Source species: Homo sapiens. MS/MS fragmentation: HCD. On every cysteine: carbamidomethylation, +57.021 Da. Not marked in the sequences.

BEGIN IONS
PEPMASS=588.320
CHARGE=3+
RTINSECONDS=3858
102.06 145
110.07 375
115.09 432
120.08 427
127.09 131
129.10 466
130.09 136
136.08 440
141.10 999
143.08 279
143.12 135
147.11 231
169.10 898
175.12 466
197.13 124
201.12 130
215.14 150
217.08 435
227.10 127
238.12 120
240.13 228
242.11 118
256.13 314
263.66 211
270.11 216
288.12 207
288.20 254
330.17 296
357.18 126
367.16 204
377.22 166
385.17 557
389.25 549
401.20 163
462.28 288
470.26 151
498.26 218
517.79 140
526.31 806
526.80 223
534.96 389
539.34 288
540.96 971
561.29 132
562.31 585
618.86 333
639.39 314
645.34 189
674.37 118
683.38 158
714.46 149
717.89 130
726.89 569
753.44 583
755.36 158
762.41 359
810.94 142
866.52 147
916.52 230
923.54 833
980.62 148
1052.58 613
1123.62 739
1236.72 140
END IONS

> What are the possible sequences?
AAPASEIAEGLNLHTIR
Certainty: very strong
Other contenders: none

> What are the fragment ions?
- y1, 175.12
- y2, 288.20
- y3, 389.25
- y4, 526.31
- y4^2, 263.66
- y5, 639.39
- y6, 753.44
- y6^2, 377.22
- y7, 866.52
- y8, 923.54
- y8^2, 462.28
- y9, 1052.58
- y9^2, 526.80
- y10, 1123.62
- y10^2, 562.31
- y11, 1236.72
- y11^2, 618.86
- y12^2, 683.38
- y13^2, 726.89
- y14^2, 762.41
- y15^2, 810.94
- y15^3, 540.96
- b2, 143.08
- b3, 240.13
- y9-H2O^2, 517.79
- y12-H2O^2, 674.37
- y13-H2O^2, 717.89
- a2, 115.09
- internal-AP-CO, 141.10
- internal-AP, 169.10
- internal-TI-H2O, 197.13
- internal-TI, 215.14
- internal-SE, 217.08
- internal-PAS-H2O, 238.12
- internal-PAS, 256.13
- internal-ASE-H2O, 270.11
- internal-ASE, 288.12
- internal-SEI, 330.17
- internal-PASE, 385.17
- internal-ASEI, 401.20
- internal-PASEI, 498.26
- imm E, 102.06
- imm H, 110.07